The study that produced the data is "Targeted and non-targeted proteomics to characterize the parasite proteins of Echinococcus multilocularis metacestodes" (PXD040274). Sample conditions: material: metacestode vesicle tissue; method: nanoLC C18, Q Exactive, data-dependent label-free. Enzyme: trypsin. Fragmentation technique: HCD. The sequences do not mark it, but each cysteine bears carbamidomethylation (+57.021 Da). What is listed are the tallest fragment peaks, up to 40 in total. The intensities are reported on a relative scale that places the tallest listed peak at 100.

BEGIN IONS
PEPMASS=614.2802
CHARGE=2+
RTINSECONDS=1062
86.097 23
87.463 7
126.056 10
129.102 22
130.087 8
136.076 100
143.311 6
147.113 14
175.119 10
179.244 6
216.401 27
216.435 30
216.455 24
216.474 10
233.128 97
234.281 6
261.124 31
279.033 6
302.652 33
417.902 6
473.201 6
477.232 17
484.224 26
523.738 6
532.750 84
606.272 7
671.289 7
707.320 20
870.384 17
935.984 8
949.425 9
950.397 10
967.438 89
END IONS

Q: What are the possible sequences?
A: YPPYTESNEK
Estimated confidence: 99%

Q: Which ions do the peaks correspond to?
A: {"136.076": "imm. Y", "233.128": "a2", "967.438": "y8", "532.750": "y9^2", "261.124": "b2", "484.224": "y8^2", "129.102": "y1-H2O", "707.320": "y6", "870.384": "y7", "477.232": "y4", "147.113": "y1", "949.425": "y8-H2O", "130.087": "y1-NH3", "606.272": "y5", "523.738": "y9-H2O^2"}

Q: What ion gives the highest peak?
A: The ion at m/z 136.076 is imm. Y, corresponding to the immonium ion of tyrosine.

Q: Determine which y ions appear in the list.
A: y1, y4, y5, y6, y7, y8 and y9.

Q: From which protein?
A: Aldehyde dehydrogenase (A0A068Y8L2), residues 442 to 451.

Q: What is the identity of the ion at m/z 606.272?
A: The peak at m/z 606.272 is y5: the last 5 residues (ESNEK), charge 1+.